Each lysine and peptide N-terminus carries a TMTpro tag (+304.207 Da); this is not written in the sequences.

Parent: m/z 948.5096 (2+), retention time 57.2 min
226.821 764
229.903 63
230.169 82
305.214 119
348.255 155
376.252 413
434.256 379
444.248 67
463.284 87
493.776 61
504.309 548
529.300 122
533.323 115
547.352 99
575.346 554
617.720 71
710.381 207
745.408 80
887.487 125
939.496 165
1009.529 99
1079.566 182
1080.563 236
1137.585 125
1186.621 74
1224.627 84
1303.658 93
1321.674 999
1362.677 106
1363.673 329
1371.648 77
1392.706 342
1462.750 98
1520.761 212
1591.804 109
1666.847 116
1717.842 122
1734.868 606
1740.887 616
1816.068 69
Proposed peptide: AQAPSGAVAEATLYSR
Match confidence: 0.99
Elemental formula: C76[13C]7H135N21[15N]2O27 | Calculated mass: 1895.0073 Da | Precursor mass error: -1.4 ppm | Share of listed intensity explained: 51% | Backbone bonds with an ion: 8 of 15 | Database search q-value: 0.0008 | Protein: Cis/trans isomerase (cti, Q6MMH8) | Organism: Bdellovibrio bacteriovorus | Precursor neutral mass: 1895.005 Da | Order taken from the database: V8-E10, A11-R16
Peak assignments: tag ion = 305.214; a1 = 348.255; b1 = 376.252; b2 = 504.309; a3 = 547.352; b3 = 575.346; y6 = 710.381; b7 = 887.487; prec-H2O^2+ = 939.496; y9 = 1009.529; y10 = 1080.563; y11 = 1137.585; y12 = 1224.627; y13-H2O = 1303.658; y13 = 1321.674; y14 = 1392.706; y15 = 1520.761

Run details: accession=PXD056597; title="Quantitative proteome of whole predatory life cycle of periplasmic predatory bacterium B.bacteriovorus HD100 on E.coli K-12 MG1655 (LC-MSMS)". The sample was obtained from Bdellovibrio bacteriovorus HD100. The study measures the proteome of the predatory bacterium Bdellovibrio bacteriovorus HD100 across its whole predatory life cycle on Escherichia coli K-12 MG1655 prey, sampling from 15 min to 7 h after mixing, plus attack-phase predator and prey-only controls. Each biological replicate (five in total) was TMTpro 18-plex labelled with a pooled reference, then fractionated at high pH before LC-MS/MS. Recorded for this sample: strain: HD100 and K-12 MG1655; material: cell pellet; genotype: wild type; medium: Ca/HEPES buffer. Digestion protease: trypsin. The instrument was Orbitrap Fusion Lumos.